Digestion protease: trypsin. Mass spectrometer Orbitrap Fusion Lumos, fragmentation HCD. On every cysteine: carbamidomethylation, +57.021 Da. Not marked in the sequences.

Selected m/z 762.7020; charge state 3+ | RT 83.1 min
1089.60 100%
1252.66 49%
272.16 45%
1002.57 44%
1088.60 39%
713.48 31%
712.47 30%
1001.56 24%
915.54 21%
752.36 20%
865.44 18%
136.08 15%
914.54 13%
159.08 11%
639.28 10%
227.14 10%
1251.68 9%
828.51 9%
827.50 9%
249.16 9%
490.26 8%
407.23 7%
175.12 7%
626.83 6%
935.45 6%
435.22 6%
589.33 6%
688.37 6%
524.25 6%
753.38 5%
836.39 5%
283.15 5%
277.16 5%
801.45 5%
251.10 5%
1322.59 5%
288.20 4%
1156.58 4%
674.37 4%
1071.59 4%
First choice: FYEGPELVADSNVILDTTM(ox)R, probability 0.90
PTMs: oxidation on M19 | Mass error: -1.9 ppm | Explained intensity: 17% | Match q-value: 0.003 | Observed mass: 2285.084 Da | Residues the ladder does not order: F1-L7, A9-N12, T17-M19
Interpreted peaks: 136.08 -> immonium Y | 175.12 -> y1 | 283.15 -> a2 | 524.25 -> y4 | 639.28 -> y5 | 688.37 -> y6-CH4SO | 752.36 -> y6 | 801.45 -> y7-CH4SO | 836.39 -> b7 | 865.44 -> y7 | 935.45 -> b8 | 1322.59 -> b12
Further peaks fit a co-eluting peptide: SALYSSSDPLTLLR [z=2] - 159.08 -> b2 | 272.16 -> b3 | 288.20 -> y2 | 435.22 -> b4 | 712.47 -> y6 | 827.50 -> y7 | 914.54 -> y8 | 1001.56 -> y9 | 1088.60 -> y10